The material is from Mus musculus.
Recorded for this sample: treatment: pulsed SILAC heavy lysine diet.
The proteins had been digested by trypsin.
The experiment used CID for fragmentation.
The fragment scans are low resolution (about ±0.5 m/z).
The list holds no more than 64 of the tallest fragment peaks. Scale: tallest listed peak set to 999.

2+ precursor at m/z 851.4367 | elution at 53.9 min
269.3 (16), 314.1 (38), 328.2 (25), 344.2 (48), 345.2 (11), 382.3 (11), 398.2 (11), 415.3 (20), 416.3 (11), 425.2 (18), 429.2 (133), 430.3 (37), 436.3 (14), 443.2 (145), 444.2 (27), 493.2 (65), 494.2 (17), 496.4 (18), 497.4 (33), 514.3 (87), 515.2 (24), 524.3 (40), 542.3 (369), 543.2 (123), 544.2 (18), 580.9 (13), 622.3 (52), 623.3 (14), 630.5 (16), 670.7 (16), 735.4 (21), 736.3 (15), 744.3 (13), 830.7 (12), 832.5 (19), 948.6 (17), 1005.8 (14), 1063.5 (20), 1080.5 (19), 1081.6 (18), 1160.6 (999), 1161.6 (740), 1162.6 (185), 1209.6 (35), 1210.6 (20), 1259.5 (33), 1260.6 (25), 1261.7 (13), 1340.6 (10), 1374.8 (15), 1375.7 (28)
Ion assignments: y4 = 436.3 | y5 = 493.2 | y6 = 622.3 | y7 = 735.4 | y11 = 1160.6 | y12 = 1259.5 | b3 = 328.2 | b4 = 443.2 | b5 = 542.3 | b11 = 1209.6 | b5-H2O = 524.3 | a4 = 415.3 | a5 = 514.3 | b4 isotope = 444.2 | y5 isotope = 494.2 | b5 isotope = 543.2 | y6 isotope = 623.3 | y11 isotope = 1161.6 | b11 isotope = 1210.6 | y12 isotope = 1260.6
Hits:
  VDIDVPDVNIEGPDAK[Label:13C(6)] (prob. 99%)
Calculated mass: 1700.8564 Da
Bonds covered: 7 of 15
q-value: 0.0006
Species: Mus musculus
Precursor neutral mass: 1700.859 Da